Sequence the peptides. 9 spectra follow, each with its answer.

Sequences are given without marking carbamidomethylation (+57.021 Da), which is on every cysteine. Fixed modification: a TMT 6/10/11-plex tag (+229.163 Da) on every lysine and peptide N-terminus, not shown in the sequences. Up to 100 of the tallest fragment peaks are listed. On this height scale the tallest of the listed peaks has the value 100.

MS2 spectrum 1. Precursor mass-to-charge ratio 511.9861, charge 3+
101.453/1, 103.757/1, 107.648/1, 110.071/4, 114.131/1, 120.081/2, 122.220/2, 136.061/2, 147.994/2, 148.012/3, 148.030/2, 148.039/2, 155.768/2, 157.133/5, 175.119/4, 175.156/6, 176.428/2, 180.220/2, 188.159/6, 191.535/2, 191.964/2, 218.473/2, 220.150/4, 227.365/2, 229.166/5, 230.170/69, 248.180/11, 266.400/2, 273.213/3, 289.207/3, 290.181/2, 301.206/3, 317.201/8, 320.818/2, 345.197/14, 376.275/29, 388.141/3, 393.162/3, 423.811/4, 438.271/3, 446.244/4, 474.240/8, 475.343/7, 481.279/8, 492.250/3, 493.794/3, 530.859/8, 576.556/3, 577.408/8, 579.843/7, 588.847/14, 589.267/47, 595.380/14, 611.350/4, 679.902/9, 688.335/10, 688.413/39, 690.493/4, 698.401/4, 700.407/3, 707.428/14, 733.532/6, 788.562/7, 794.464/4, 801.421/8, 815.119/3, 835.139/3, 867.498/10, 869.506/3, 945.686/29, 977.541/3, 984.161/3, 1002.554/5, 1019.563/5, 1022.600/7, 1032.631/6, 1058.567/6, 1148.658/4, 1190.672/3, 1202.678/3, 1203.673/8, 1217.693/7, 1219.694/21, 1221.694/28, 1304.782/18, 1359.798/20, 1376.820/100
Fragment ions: 230.170 [intact tag] | 317.201 [a1+] | 345.197 [b1+] | 376.275 [y1+] | 423.811 [y3++] | 446.244 [a2+] | 474.240 [b2+] | 530.859 [y5++] | 579.843 [b6++] | 589.267 [b3+] | 595.380 [y6++] | 688.335 [b4+] | 733.532 [y2+] | 801.421 [b5+] | 945.686 [y4+]
Top candidate: DEDVLKK
Confidence: confident, 99%
Other contenders: none found
Error: -1.2 ppm
Matched intensity: 35%
Source protein: ATP-dependent RNA helicase DDX39A (Ddx39a, Q8VDW0)
Organism: Mus musculus

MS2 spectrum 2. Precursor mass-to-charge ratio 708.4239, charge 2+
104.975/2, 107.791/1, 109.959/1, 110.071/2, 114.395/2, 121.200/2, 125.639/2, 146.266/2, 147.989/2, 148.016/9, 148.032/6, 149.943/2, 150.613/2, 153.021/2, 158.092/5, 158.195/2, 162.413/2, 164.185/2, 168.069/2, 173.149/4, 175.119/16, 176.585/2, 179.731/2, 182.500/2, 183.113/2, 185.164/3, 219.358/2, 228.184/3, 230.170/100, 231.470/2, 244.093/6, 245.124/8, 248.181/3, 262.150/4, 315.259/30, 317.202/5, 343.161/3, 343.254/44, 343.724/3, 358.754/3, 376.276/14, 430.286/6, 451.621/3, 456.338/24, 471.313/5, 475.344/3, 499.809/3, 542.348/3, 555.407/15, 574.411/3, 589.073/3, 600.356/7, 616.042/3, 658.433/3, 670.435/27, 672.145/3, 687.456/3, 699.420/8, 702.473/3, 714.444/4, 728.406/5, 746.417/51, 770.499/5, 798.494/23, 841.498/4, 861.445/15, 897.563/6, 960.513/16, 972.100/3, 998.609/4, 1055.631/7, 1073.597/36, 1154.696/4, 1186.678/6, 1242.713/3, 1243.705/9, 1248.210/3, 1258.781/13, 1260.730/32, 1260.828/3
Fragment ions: 158.092 [y1-NH3+] | 175.119 [y1+] | 230.170 [intact tag] | 244.093 [int(DQ)] | 245.124 [y2-NH3+] | 262.150 [y2+] | 315.259 [a1+] | 343.161 [int(VDQ)] | 343.254 [b1+] | 456.338 [b2+] | 555.407 [b3+] | 670.435 [b4+] | 699.420 [precursor-H2O++] | 728.406 [y7-H2O+] | 746.417 [y7+] | 770.499 [a5+] | 798.494 [b5+] | 861.445 [y8+] | 897.563 [b6+] | 960.513 [y9+] | 998.609 [b7+] | 1055.631 [b8+] | 1073.597 [y10+] | 1154.696 [b9+]
Top candidate: ILVDQVTGVSR
Confidence: confident, 99%
Other contenders: none found
Error: -1.0 ppm
Matched intensity: 67%
Source protein: ELAV-like protein 4 (Elavl4, Q61701)
Organism: Mus musculus

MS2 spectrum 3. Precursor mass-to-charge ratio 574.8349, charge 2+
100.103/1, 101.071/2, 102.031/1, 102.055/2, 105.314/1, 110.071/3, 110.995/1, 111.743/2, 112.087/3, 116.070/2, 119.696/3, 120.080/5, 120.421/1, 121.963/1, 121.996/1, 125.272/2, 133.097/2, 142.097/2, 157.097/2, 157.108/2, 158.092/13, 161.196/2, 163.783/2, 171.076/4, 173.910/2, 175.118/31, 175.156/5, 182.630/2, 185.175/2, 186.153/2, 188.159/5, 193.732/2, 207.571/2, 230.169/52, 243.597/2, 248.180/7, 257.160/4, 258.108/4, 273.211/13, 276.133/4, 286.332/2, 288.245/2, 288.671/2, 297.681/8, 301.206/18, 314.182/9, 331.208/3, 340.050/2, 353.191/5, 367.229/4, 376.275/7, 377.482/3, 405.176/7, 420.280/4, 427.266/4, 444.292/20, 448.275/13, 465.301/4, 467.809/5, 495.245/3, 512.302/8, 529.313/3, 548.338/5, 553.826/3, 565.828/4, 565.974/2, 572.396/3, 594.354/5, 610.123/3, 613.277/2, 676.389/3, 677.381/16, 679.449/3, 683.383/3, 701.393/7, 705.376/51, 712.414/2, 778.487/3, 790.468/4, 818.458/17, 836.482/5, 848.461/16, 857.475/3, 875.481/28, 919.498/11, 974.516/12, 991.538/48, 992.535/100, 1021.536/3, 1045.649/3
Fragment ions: 101.071 [Imm-Q] | 102.055 [Imm-E] | 112.087 [Imm-R-NH3] | 120.080 [Imm-F] | 157.108 [y1-H2O+] | 158.092 [y1-NH3+] | 175.118 [y1+] | 230.169 [intact tag] | 257.160 [y2-NH3+] | 273.211 [a1+] | 301.206 [b1+] | 314.182 [y3-NH3+] | 331.208 [y3+] | 405.176 [int(FQE)] | 420.280 [a2+] | 427.266 [y4-NH3+] | 444.292 [y4+] | 448.275 [b2+] | 548.338 [a3+] | 565.828 [precursor-H2O++] | 677.381 [a4+] | 683.383 [y6-H2O+] | 701.393 [y6+] | 705.376 [b4+] | 790.468 [a5+] | 818.458 [b5+] | 848.461 [y7+] | 857.475 [b6-H2O+] | 875.481 [b6+]
Top candidate: AFQELGVR
Confidence: confident, 99%
Other contenders: none found
Error: -0.0 ppm
Matched intensity: 51%
Source protein: FRAS1-related extracellular matrix protein 2 (Frem2, Q6NVD0)
Organism: Mus musculus

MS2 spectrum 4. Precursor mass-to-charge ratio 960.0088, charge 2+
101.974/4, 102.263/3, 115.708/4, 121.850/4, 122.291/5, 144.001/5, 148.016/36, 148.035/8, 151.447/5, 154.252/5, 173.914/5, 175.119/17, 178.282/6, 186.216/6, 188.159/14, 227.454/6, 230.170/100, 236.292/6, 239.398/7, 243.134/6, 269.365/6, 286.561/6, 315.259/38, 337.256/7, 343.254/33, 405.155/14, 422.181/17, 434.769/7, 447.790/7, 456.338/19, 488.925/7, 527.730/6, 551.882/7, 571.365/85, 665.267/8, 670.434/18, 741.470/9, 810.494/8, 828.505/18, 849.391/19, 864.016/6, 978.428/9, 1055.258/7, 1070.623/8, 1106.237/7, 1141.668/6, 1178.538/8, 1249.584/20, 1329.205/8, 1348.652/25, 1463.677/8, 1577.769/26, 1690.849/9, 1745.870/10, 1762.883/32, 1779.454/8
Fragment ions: 175.119 [y1+] | 230.170 [intact tag] | 243.134 [int(LE)] | 315.259 [a1+] | 343.254 [b1+] | 405.155 [y3-NH3+] | 422.181 [y3+] | 456.338 [b2+] | 571.365 [b3+] | 665.267 [y5+] | 670.434 [b4+] | 741.470 [b5+] | 810.494 [b6-H2O+] | 828.505 [b6+] | 849.391 [y7+] | 978.428 [y8+] | 1070.623 [b8+] | 1141.668 [b9+] | 1178.538 [y10+] | 1249.584 [y11+] | 1348.652 [y12+] | 1463.677 [y13+]
Top candidate: ILDVASLEALNECSR
Confidence: confident, 99%
Other contenders: none found
Error: -0.1 ppm
Matched intensity: 63%
Source protein: Stalled ribosome sensor GCN1 (Gcn1, E9PVA8)
Organism: Mus musculus

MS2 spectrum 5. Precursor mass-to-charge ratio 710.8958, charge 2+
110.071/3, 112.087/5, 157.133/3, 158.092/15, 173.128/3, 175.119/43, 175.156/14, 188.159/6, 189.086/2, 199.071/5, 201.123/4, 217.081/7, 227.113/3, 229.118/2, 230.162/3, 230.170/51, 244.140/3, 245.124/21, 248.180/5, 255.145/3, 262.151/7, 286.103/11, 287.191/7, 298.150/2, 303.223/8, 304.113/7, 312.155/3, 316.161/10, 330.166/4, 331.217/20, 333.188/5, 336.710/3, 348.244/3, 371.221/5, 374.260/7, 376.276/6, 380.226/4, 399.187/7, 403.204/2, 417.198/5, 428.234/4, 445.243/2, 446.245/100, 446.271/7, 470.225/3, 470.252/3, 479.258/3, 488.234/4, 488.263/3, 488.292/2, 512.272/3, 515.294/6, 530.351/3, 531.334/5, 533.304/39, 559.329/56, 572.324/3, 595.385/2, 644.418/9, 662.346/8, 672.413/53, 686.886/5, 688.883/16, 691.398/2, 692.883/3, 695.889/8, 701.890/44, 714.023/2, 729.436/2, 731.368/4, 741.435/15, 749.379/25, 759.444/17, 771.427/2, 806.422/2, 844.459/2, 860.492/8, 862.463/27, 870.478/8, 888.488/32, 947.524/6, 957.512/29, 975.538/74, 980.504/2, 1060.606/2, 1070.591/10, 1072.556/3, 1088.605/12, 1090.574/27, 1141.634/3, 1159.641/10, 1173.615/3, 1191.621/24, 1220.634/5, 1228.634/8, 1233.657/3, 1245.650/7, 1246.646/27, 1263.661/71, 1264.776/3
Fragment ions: 112.087 [Imm-R-NH3] | 158.092 [y1-NH3+] | 173.128 [int(IS-CO)] | 175.119 [y1+] | 189.086 [int(SE-CO)] | 199.071 [int(SE-H2O)] | 201.123 [int(IS)] | 217.081 [int(SE)] | 229.118 [int(DL)] | 230.170 [intact tag] | 244.140 [y2-H2O+] | 245.124 [y2-NH3+] | 262.151 [y2+] | 286.103 [int(SES-H2O)] | 303.223 [a1+] | 304.113 [int(SES)] | 312.155 [int(ISE-H2O)] | 316.161 [y3-NH3+] | 330.166 [int(ISE)] | 331.217 [b1+] | 333.188 [y3+] | 417.198 [int(ISES)] | 428.234 [b2-H2O+] | 446.245 [b2+] | 446.271 [y4+] | 515.294 [y5-H2O+] | 531.334 [a3+] | 533.304 [y5+] | 559.329 [b3+] | 644.418 [a4+] | 662.346 [y6+] | 672.413 [b4+] | 701.890 [precursor-H2O++] | 731.368 [y7-H2O+] | 741.435 [b5-H2O+] | 749.379 [y7+] | 759.444 [b5+] | 844.459 [y8-H2O+] | 860.492 [a6+] | 862.463 [y8+] | 870.478 [b6-H2O+] | 888.488 [b6+] | 957.512 [b7-H2O+] | 1060.606 [a8+] | 1070.591 [b8-H2O+] | 1072.556 [y10-H2O+] | 1088.605 [b8+] | 1090.574 [y10+] | 1141.634 [b9-H2O+] | 1159.641 [b9+]
Top candidate: TDLISESLASR
Confidence: confident, 99%
Other contenders: none found
Error: -0.1 ppm
Matched intensity: 67%
Source protein: Laminin subunit alpha-1 (Lama1, P19137)
Organism: Mus musculus

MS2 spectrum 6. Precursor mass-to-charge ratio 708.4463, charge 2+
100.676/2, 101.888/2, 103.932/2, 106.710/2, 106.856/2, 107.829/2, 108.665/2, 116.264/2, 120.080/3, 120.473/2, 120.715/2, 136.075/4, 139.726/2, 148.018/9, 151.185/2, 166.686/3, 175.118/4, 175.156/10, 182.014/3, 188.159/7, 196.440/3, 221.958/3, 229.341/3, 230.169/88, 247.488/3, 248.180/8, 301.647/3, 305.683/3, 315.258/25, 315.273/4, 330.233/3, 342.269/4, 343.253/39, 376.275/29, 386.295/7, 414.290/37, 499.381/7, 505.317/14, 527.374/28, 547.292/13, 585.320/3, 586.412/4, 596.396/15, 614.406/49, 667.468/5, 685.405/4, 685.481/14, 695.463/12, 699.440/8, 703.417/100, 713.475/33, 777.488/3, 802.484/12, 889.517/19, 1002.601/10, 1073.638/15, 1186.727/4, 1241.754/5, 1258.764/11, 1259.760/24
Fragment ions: 230.169 [intact tag] | 315.258 [a1+] | 343.253 [b1+] | 376.275 [y1+] | 386.295 [a2+] | 414.290 [b2+] | 499.381 [a3+] | 505.317 [y2+] | 527.374 [b3+] | 586.412 [a4+] | 596.396 [b4-H2O+] | 614.406 [b4+] | 685.405 [y4-H2O+] | 685.481 [a5+] | 695.463 [b5-H2O+] | 699.440 [precursor-H2O++] | 703.417 [y4+] | 713.475 [b5+] | 802.484 [y5+] | 889.517 [y6+] | 1002.601 [y7+] | 1073.638 [y8+]
Top candidate: LALSVPTEK
Confidence: confident, 99%
Other contenders: none found
Error: -1.5 ppm
Matched intensity: 77%
Source protein: Uveal autoantigen with coiled-coil domains and ankyrin repeats (Uaca, Q8CGB3)
Organism: Mus musculus

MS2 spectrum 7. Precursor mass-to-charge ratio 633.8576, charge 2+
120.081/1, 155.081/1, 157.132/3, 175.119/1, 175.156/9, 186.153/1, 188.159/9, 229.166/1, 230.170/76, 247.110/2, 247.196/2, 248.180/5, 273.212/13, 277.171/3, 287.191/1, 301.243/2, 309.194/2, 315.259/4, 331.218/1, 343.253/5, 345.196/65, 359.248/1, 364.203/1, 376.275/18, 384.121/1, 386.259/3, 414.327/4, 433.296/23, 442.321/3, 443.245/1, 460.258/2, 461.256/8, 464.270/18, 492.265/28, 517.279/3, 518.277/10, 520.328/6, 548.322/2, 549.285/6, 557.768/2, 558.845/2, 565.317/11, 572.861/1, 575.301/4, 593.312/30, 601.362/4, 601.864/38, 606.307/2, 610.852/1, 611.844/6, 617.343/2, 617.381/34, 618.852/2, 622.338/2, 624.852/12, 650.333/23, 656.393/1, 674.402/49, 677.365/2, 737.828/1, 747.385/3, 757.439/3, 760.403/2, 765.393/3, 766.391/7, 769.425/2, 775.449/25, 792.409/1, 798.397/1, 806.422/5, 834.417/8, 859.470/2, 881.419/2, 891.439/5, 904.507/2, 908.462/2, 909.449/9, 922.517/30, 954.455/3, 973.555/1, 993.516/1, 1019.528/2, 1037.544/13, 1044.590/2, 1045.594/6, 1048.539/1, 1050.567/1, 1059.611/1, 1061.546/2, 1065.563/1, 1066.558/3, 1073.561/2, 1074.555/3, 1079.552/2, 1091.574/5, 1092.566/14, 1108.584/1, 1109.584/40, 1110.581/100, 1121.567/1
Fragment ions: 120.081 [Imm-F] | 155.081 [int(GP)] | 230.170 [intact tag] | 309.194 [y4++] | 345.196 [b1+] | 359.248 [y1-NH3+] | 376.275 [y1+] | 433.296 [y2+] | 464.270 [a2+] | 492.265 [b2+] | 520.328 [y3+] | 565.317 [a3+] | 575.301 [b3-H2O+] | 593.312 [b3+] | 617.381 [y4+] | 622.338 [a4+] | 624.852 [precursor-H2O++] | 650.333 [b4+] | 656.393 [y5-H2O+] | 674.402 [y5+] | 747.385 [b5+] | 757.439 [y6-H2O+] | 775.449 [y6+] | 806.422 [a6+] | 834.417 [b6+] | 891.439 [b7+] | 904.507 [y7-H2O+] | 922.517 [y7+]
Top candidate: DFTGPSGK
Confidence: confident, 99%
Other contenders: none found
Error: -1.2 ppm
Matched intensity: 55%
Source protein: EMILIN-1 (Emilin1, Q99K41)
Organism: Mus musculus

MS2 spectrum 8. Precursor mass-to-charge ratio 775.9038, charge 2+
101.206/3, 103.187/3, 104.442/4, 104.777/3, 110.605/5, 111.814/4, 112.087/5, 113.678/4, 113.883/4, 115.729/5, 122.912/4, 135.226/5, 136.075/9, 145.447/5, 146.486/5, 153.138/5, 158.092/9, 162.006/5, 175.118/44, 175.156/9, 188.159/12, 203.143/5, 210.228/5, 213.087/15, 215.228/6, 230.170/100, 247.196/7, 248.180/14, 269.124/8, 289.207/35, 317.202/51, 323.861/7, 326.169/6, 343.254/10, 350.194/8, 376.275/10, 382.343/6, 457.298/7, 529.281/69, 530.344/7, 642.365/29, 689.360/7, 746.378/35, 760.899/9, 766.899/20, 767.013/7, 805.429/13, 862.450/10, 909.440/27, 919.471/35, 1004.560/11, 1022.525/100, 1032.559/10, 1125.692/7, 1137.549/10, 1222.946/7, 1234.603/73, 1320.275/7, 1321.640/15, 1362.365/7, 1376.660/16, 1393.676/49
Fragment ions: 112.087 [Imm-R-NH3] | 136.075 [Imm-Y] | 158.092 [y1-NH3+] | 175.118 [y1+] | 213.087 [int(PD)] | 230.170 [intact tag] | 289.207 [a1+] | 317.202 [b1+] | 326.169 [int(PDI)] | 529.281 [b3+] | 642.365 [b4+] | 689.360 [y7+] | 746.378 [y8+] | 766.899 [precursor-H2O++] | 805.429 [b5+] | 862.450 [b6+] | 909.440 [y9+] | 919.471 [b7+] | 1004.560 [a8+] | 1022.525 [y10+] | 1032.559 [b8+] | 1137.549 [y11+] | 1234.603 [y12+]
Top candidate: SPDIYGGLSGAER
Confidence: confident, 99%
Other contenders: none found
Error: -0.6 ppm
Matched intensity: 70%
Source protein: Kelch domain-containing protein 7A (Klhdc7a, A2APT9)
Organism: Mus musculus

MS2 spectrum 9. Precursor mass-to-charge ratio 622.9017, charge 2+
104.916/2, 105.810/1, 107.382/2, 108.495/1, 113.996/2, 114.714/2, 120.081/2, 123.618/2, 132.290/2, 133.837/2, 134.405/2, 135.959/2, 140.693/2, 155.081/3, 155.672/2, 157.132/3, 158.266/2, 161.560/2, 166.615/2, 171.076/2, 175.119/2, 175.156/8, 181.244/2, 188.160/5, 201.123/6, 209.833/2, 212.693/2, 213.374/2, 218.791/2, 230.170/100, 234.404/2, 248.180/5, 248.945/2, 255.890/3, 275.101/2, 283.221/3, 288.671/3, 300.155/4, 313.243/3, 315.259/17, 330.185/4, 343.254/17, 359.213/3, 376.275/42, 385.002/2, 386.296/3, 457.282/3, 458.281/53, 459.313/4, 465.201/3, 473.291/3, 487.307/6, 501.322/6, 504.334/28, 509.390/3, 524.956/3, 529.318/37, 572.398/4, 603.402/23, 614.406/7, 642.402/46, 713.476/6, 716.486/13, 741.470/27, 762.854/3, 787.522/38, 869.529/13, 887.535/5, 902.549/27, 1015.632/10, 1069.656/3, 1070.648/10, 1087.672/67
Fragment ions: 230.170 [intact tag] | 300.155 [int(DAL)] | 315.259 [a1+] | 343.254 [b1+] | 376.275 [y1+] | 458.281 [b2+] | 487.307 [y2-NH3+] | 501.322 [a3+] | 504.334 [y2+] | 529.318 [b3+] | 603.402 [y3+] | 614.406 [a4+] | 642.402 [b4+] | 713.476 [a5+] | 716.486 [y4+] | 741.470 [b5+] | 787.522 [y5+] | 869.529 [b6+] | 902.549 [y6+]
Top candidate: IDALVQK
Confidence: confident, 99%
Other contenders: none found
Error: -1.4 ppm
Matched intensity: 69%
Source protein: Cubilin (Cubn, Q9JLB4)
Organism: Mus musculus

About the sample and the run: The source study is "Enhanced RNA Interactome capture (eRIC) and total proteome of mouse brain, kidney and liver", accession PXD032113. Source organism: Mus musculus. The sample was digested using trypsin. Data acquired on Orbitrap Fusion Lumos.